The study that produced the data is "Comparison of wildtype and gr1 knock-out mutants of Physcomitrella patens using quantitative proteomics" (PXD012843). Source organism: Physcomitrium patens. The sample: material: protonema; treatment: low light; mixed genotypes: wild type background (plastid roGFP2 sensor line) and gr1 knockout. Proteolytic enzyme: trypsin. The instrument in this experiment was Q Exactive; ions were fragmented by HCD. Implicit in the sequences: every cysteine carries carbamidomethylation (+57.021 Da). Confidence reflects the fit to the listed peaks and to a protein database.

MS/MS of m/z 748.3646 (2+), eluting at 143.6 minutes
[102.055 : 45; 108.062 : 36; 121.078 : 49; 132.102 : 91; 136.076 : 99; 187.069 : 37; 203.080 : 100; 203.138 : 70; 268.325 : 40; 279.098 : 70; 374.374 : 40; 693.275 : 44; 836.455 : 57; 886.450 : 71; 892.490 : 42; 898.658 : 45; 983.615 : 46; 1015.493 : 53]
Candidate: VSDDDKLIEYDAL, probability 90%
Mods: none
Mass error: +3.8 ppm
Explained intensity: 48%
Bonds covered: 4 of 12
Observed mass: 1494.715 Da
Termini: one end was not made by the enzyme
Marked peaks: 102.055 -> immonium E, 132.102 -> y1, 136.076 -> immonium Y, 203.138 -> y2, 279.098 -> int. YD, 886.450 -> b8, 1015.493 -> b9